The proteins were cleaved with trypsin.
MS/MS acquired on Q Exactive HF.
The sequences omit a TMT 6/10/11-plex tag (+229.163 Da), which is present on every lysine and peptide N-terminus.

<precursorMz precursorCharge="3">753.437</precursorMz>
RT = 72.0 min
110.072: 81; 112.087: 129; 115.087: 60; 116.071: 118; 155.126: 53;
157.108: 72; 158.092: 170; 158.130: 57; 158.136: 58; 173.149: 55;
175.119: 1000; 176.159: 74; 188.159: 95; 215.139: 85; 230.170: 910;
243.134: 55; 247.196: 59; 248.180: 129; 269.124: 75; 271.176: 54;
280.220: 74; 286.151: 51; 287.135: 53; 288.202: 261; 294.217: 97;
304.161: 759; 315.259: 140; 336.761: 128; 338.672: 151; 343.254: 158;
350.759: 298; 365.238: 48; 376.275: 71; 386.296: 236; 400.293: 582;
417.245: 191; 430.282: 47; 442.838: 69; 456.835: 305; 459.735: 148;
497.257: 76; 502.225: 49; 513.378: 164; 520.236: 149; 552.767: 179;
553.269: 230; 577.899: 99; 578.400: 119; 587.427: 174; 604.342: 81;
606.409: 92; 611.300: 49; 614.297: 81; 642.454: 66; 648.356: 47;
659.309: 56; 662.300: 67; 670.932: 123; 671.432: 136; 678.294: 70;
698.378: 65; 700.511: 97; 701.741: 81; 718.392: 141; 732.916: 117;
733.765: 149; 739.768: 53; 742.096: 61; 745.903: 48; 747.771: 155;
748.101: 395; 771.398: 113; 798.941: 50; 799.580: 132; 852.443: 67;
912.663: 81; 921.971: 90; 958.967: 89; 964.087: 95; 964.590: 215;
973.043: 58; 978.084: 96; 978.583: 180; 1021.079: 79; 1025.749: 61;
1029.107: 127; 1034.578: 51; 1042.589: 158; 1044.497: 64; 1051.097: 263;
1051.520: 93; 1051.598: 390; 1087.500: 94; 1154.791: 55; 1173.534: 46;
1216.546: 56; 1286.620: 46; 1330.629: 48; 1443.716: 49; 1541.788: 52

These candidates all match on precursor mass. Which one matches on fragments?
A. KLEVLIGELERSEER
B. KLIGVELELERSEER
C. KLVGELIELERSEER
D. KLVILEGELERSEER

D: KLVILEGELERSEER. Ion matches (b and y): 16 for A, 13 for B, 15 for C and 21 for D.

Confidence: 0.99
Assigned peaks:
- immonium R-NH3, 112.087
- y1-H2O, 157.108
- y1-NH3, 158.092
- y1, 175.119
- internal-LE-CO, 215.139
- whole tag, 230.170
- internal-LE, 243.134
- y2-H2O, 286.151
- y2-NH3, 287.135
- b1^2, 294.217
- y2, 304.161
- y5^2, 338.672
- b2^2, 350.759
- b3^2, 400.293
- b4^2, 456.835
- y7^2, 459.735
- y4-H2O, 502.225
- b5^2, 513.378
- y4, 520.236
- y9^2, 552.767
- y9^2 iso1, 553.269
- b6^2, 577.899
- b6^2 iso1, 578.400
- b1, 587.427
- b7^2, 606.409
- y5-NH3, 659.309
- b8^2, 670.932
- b8^2 iso1, 671.432
- b2, 700.511
- precursor-NH3^3, 747.771
- precursor-NH3^3 iso1, 748.101
- y13-NH3^2, 771.398
- b3, 799.580
- b4, 912.663
- b13^2, 978.084
- b13^2 iso1, 978.583
- b5, 1025.749
- y9-NH3, 1087.500
- b6, 1154.791
- y10-NH3, 1216.546
- y13-NH3, 1541.788